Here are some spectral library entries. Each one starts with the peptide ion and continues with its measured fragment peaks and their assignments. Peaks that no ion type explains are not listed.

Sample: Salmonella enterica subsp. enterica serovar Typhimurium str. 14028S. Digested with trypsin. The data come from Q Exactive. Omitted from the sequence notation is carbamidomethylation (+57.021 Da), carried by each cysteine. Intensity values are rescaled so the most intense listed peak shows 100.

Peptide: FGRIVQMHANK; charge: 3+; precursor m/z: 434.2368
101.072	24	Q immonium
104.053	15	M immonium
110.072	47	H immonium
120.081	72	F immonium
129.103	48	y1-H2O
130.087	20	y1-NH3
147.113	15	y1
261.157	15	y2
332.189	16	y3
573.351	26	b5
577.318	19	y10++
600.296	17	y5
701.411	28	b6
832.452	26	b7
1300.694	100	parent
Est. probability: 0.99

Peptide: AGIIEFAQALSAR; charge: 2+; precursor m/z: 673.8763
214.155	3	a3
215.139	4	internal IE-CO
242.150	29	b3
243.133	4	internal IE
246.156	4	y2
333.188	12	y3
343.197	4	internal ALSA
446.274	6	y4
517.309	10	y5
645.368	27	y6
716.407	43	y7
846.444	5	y8-NH3
863.473	74	y8
992.516	100	y9
Est. probability: 0.99